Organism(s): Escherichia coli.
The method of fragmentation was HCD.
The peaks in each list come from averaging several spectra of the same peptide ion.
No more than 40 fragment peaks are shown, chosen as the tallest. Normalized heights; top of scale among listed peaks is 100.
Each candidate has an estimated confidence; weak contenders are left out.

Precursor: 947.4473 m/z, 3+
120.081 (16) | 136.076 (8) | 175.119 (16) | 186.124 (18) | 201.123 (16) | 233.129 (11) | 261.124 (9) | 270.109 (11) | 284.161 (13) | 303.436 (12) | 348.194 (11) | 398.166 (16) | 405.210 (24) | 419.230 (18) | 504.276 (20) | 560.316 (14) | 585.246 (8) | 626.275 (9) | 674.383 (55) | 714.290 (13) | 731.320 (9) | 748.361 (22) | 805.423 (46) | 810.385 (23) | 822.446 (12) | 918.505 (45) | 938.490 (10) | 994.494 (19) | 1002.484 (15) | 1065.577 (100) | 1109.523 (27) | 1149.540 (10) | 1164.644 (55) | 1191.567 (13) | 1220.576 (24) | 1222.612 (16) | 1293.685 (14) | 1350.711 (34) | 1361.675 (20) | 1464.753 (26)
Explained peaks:
175.119: y1 +R
560.316: y5
822.446: y7 +YV
994.494: y9 +GD
1109.523: y10 +D
1222.612: y11 +L
810.385: y15++
805.423: y7-NH3
270.109: int(PGD)
398.166: int(PGDQ)
626.275: int(PGDQLD)
120.081: imm. F
136.076: imm. Y
Peptide matches:
1. FDGFVHS[Carbamyl]IGFAPGDQLDGDYVNAVTR 0.90
Modified residues: carbamylation on S7
Chemical formula: C127H182N34O41
Monoisotopic mass: 2839.3202 Da
Share of listed intensity explained: 27%
Species: Escherichia coli